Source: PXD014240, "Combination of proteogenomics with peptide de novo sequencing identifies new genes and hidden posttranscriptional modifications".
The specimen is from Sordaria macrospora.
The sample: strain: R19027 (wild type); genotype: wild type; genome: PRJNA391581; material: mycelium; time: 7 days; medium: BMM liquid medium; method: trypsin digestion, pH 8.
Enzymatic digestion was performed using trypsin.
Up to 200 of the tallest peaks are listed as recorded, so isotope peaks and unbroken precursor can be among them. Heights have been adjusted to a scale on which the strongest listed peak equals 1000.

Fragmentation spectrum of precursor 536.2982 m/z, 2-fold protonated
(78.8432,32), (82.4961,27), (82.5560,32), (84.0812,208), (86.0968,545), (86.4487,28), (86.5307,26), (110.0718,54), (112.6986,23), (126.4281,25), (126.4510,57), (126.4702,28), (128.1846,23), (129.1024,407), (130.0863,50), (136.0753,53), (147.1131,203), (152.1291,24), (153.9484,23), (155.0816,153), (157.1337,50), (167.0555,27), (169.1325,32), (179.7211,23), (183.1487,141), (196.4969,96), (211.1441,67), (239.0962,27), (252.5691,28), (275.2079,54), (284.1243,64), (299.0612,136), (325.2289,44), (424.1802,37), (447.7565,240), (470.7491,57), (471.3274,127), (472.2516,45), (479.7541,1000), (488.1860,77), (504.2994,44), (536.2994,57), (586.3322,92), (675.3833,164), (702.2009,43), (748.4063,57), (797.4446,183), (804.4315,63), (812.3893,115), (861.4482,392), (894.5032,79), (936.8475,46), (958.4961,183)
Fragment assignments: 147.1131 is y(1) +K; 275.2079 is y(2) +K; 471.3274 is y(4) +PV; 675.3833 is y(6) +GM(+15.99); 804.4315 is y(7) +E; 861.4482 is y(8) +G; 958.4961 is y(9) +P; 479.7541 is y(9)(2+); 211.1441 is b(2) +IP; 129.1024 is y(1)-H2O; 130.0863 is y(1)-NH3; 797.4446 is y(8)-CH4SO; 894.5032 is y(9)-CH4SO; 447.7565 is y(9)-CH4SO(2+); 470.7491 is y(9)-H2O(2+); 183.1487 is a(2); 504.2994 is precursor-CH4SO(2+); 536.2994 is precursor(2+); 155.0816 is internal-PG; 284.1243 is internal-PGE; 84.0812 is immonium K-NH3; 86.0968 is immonium L/I
Leading candidate: IPGEGM(+15.99)PVKK, 99%
Modified residues: oxidation on M6
Precursor mass error: +2.3 ppm
Matched intensity: 76%
Bonds covered: 7 of 9
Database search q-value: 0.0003
Protein: Uncharacterized protein (SMACR_01899, A0A8S8ZZM3)
Organism: Sordaria macrospora
Order not shown by the fragments: G5-M6, P7-V8